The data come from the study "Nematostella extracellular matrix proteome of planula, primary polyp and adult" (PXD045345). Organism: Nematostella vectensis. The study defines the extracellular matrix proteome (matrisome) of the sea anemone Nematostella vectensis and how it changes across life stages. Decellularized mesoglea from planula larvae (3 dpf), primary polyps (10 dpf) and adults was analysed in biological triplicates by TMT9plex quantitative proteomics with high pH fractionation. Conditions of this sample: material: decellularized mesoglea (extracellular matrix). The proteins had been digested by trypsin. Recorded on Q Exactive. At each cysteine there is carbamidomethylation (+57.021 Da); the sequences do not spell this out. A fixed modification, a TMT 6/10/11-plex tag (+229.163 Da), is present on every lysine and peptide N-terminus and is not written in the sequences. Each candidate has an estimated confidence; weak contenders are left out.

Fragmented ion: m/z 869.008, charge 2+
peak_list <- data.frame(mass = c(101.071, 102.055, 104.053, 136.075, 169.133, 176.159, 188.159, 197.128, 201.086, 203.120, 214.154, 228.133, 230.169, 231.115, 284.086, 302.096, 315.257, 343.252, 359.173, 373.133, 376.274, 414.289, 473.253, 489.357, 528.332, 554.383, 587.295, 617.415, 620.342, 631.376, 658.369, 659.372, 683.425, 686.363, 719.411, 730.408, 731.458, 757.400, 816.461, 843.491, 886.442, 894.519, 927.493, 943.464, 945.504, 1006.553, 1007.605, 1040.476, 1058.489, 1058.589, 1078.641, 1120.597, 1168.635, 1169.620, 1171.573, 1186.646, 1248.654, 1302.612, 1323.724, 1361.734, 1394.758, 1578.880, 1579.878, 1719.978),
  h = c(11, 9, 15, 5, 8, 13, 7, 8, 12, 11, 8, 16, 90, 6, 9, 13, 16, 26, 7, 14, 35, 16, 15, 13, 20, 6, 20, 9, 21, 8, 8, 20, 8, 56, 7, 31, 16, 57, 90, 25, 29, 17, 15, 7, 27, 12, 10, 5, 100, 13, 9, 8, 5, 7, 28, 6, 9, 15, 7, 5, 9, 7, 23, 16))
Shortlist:
#1 LANMALYNQIK, near certain
Theoretical neutral mass: 1736.0061 Da | Share of listed intensity explained: 38% | Backbone bonds with an ion: 10 of 10 | From protein: Complement component C3 (NvC3-1, B9X080) | Neutral mass: 1736.001 Da | Stretches of unproven order: none
Interpreted peaks: 230.169 -> cleaved tag, 376.274 -> y1, 730.408 -> b5, 343.252 -> b1, 843.491 -> b6, 659.372 -> b4, 528.332 -> b3, 894.519 -> y5, 315.257 -> a1, 414.289 -> b2, 731.458 -> y4, 104.053 -> Imm-M, 489.357 -> y2, 1006.553 -> b7, 101.071 -> Imm-Q, 1007.605 -> y6, 1078.641 -> y7, 1394.758 -> y10, 1248.654 -> b9, 617.415 -> y3, 631.376 -> a4, 1120.597 -> b8, 1323.724 -> y9, 136.075 -> Imm-Y, 1361.734 -> b10